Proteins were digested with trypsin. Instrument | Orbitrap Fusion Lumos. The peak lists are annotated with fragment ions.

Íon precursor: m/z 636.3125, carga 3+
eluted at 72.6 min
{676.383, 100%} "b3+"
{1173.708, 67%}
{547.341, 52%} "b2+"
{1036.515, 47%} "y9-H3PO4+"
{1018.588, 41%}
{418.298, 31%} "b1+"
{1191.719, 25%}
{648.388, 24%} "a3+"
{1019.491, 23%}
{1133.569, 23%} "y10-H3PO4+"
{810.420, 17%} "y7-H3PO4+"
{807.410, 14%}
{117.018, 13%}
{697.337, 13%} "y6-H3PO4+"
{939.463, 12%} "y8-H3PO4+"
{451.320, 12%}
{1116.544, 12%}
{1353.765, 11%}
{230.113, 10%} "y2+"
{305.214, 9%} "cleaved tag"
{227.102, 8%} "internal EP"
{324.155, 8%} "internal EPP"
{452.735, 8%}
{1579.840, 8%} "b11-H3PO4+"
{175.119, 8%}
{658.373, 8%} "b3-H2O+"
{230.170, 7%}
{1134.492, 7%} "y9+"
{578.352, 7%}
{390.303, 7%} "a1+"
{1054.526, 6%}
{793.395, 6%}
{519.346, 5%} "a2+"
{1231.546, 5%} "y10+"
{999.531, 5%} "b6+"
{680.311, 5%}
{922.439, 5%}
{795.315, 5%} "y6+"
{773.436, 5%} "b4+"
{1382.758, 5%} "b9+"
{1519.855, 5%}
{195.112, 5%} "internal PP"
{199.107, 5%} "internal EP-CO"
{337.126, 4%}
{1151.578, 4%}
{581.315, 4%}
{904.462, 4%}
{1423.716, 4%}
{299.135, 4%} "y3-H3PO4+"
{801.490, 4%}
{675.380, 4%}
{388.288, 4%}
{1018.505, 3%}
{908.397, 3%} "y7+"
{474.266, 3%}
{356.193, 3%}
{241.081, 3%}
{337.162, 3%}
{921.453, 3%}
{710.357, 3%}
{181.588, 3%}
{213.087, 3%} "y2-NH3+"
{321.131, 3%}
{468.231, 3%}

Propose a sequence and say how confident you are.
* [TMTpro]-LEEPPELNRQS[Phospho]PN	almost certain

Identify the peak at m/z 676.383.
That peak, m/z 676.383, is b3+: the first 3 residues (LEE), charge 1+.